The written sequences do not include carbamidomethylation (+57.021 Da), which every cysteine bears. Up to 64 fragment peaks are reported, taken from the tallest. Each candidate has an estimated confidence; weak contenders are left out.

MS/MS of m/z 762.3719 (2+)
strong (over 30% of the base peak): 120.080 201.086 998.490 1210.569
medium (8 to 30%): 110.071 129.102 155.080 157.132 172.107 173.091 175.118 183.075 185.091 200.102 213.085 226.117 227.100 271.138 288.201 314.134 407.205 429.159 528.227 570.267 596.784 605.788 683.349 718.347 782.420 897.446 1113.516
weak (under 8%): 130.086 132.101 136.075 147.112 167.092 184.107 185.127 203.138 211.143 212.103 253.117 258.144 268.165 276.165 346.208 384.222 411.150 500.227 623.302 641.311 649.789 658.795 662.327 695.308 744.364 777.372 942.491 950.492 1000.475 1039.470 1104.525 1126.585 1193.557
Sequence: EALPDTDVLYMTR 99%
Modifications: none | Elemental formula: C66H106N16O23S | Monoisotopic mass: 1522.7337 Da | Protein match: Multifunctional protein CAD (CAD, P27708) | Position in protein: 2134-2146 | Species: Homo sapiens | Precursor neutral mass: 1522.729 Da | Cleavage: one end was not made by the enzyme
What each peak is: [(175.118, "y1"), (276.165, "y2"), (407.205, "y3"), (570.267, "y4"), (683.349, "y5"), (782.420, "y6"), (897.446, "y7"), (998.490, "y8"), (1113.516, "y9"), (1210.569, "y10"), (605.788, "y10²⁺"), (662.327, "y11²⁺"), (201.086, "b2"), (596.784, "y10-H2O²⁺"), (183.075, "b2-H2O"), (173.091, "a2"), (157.132, "internal-AL-CO"), (185.091, "internal-PD-CO"), (185.127, "internal-AL"), (211.143, "internal-LP"), (213.085, "internal-PD"), (314.134, "internal-PDT"), (429.159, "internal-PDTD"), (528.227, "internal-PDTDV"), (641.311, "internal-PDTDVL"), (136.075, "immonium Y")]

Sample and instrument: In terms of species, the sample is from Homo sapiens. The sample: strain: HepG2; material: cell lysate; genotype: stable expression of FLAG-tagged CAD; treatment: pull-down with bait FLAG-CAD; extract: anti-FLAG M2 affinity purification, on-bead tryptic digest. The sample was digested using trypsin. MS/MS on Q Exactive, fragmentation by HCD.